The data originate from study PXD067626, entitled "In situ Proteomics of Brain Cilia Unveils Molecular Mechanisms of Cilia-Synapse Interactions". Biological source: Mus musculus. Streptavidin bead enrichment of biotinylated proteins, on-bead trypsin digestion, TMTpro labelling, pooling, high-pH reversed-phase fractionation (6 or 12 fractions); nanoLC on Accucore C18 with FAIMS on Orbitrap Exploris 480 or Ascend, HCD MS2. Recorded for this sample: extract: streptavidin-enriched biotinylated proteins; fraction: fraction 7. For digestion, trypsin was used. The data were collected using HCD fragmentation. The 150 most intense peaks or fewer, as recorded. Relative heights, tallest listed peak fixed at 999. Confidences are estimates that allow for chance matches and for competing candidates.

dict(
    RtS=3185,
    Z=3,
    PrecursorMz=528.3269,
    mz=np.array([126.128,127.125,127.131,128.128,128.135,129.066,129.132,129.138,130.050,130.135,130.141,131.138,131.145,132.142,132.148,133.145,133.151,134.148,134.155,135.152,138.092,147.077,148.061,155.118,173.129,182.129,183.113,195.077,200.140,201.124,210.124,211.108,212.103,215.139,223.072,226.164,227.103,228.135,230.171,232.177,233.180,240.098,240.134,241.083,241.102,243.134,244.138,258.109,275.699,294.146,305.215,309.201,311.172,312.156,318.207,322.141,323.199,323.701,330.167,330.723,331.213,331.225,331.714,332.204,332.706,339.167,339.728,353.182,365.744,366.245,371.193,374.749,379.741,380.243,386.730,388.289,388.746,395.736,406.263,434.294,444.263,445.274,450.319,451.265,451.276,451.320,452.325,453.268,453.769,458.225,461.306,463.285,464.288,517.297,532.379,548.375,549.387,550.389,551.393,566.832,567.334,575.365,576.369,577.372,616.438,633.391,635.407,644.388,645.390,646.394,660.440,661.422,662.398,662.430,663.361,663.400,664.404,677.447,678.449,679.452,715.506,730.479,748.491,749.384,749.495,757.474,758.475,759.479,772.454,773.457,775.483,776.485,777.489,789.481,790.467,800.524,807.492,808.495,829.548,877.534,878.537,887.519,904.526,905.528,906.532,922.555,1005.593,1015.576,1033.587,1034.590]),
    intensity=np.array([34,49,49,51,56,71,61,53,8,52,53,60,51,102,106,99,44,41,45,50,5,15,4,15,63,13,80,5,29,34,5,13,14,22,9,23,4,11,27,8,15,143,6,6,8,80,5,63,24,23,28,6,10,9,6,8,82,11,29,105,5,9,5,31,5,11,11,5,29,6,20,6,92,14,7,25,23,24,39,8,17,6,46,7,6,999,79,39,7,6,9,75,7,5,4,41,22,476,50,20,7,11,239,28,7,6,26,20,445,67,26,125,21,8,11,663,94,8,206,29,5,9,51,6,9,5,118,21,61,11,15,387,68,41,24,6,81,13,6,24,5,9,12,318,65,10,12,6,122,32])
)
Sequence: [+304.2071]-TGLSLEQVK[+304.2071]
P(correct): 0.99
PTMs: a TMTpro tag on the N-terminus and a TMTpro tag on K9
Calculated monoisotopic mass: 1581.9587 Da
Precursor error: +0.1 ppm
Explained intensity: 85%
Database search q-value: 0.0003
Species: Mus musculus
Precursor neutral mass: 1581.959 Da
Order not shown by the fragments: none
Identified fragments: 126.13 [tag reporter], 127.13 [tag reporter], 127.13 [tag reporter], 128.13 [tag reporter], 128.14 [tag reporter], 129.13 [tag reporter], 129.14 [tag reporter], 130.14 [tag reporter], 130.14 [tag reporter], 131.14 [tag reporter], 131.15 [tag reporter], 132.14 [tag reporter], 132.15 [tag reporter], 133.15 [tag reporter], 133.15 [tag reporter], 134.15 [tag reporter], 134.16 [tag reporter], 135.15 [tag reporter], 173.13 [internal LS-CO], 183.11 [internal LS-H2O], 200.14 [internal QV-CO], 201.12 [internal LS], 215.14 [internal LE-CO], 226.16 [y1^2], 228.14 [internal QV], 240.10 [internal EQ-H2O], 241.10 [internal EQ-H2O 13C], 243.13 [internal LE], 244.14 [internal LE 13C], 258.11 [internal EQ], 275.70 [y2^2], 305.22 [whole tag], 312.16 [internal SLE-H2O], 330.17 [internal SLE], 331.21 [y3-NH3^2], 339.73 [y3^2], 353.18 [internal LEQ-H2O], 371.19 [internal LEQ], 395.74 [y4-NH3^2], 406.26 [b1], 434.29 [y1-NH3], 445.27 [b2-H2O], 451.32 [y1], 452.33 [y1 13C], 458.23 [internal SLEQ], 463.29 [b2], 464.29 [b2 13C], 532.38 [y2-H2O], 548.38 [a3], 550.39 [y2], 551.39 [y2 13C], 576.37 [b3], 577.37 [b3 13C], 635.41 [a4], 645.39 [b4-H2O], 646.39 [b4-H2O 13C], 660.44 [y3-H2O], 661.42 [y3-NH3], 662.43 [y3-NH3 13C], 663.40 [b4], 664.40 [b4 13C], 678.45 [y3], 679.45 [y3 13C], 748.49 [a5], 749.50 [a5 13C], 758.48 [b5-H2O], 759.48 [b5-H2O 13C], 776.49 [b5], 777.49 [b5 13C], 789.48 [y4-H2O], 790.47 [y4-NH3], 807.49 [y4], 808.50 [y4 13C], 877.53 [a6], 878.54 [a6 13C], 887.52 [b6-H2O], 905.53 [b6], 906.53 [b6 13C], 1005.59 [a7], 1015.58 [b7-H2O], 1033.59 [b7], 1034.59 [b7 13C]